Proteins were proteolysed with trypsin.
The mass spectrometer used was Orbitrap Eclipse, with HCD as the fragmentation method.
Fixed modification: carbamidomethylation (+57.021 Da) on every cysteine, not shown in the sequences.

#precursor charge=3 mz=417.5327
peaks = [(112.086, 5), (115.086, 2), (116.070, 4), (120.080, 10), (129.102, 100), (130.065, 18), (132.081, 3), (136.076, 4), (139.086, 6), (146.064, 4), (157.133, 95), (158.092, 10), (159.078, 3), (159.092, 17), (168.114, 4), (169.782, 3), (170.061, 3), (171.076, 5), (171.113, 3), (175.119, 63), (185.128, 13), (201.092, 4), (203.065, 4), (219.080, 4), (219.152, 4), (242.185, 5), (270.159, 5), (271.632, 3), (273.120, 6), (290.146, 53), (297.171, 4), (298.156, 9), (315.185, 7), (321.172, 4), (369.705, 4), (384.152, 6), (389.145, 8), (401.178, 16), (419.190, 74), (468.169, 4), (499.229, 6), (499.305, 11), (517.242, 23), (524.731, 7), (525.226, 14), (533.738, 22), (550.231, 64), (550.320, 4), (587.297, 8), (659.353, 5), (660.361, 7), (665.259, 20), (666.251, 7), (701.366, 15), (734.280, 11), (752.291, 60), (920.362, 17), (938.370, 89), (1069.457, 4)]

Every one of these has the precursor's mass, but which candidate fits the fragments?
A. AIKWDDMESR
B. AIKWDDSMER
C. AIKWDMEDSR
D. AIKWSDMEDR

AIKWSDMEDR, labeled D. b and y ions matched to peaks: 6 for A, 6 for B, 6 for C and 11 for D.

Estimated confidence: 0.99
Interpreted peaks:
m/z 175.12: y1
m/z 290.15: y2
m/z 419.19: y3
m/z 550.23: y4
m/z 665.26: y5
m/z 752.29: y6
m/z 938.37: y7
m/z 533.74: y8^2
m/z 185.13: b2
m/z 499.31: b4
m/z 701.37: b6
m/z 158.09: y1-NH3
m/z 273.12: y2-NH3
m/z 401.18: y3-H2O
m/z 201.09: y3-H2O^2
m/z 734.28: y6-H2O
m/z 920.36: y7-H2O
m/z 524.73: y8-H2O^2
m/z 525.23: y8-NH3^2
m/z 157.13: a2
m/z 203.07: int(SD)
m/z 242.19: int(IK)
m/z 315.19: int(KW)
m/z 389.15: int(WSD)
m/z 517.24: int(KWSD)
m/z 112.09: immonium R-NH3
m/z 159.09: immonium W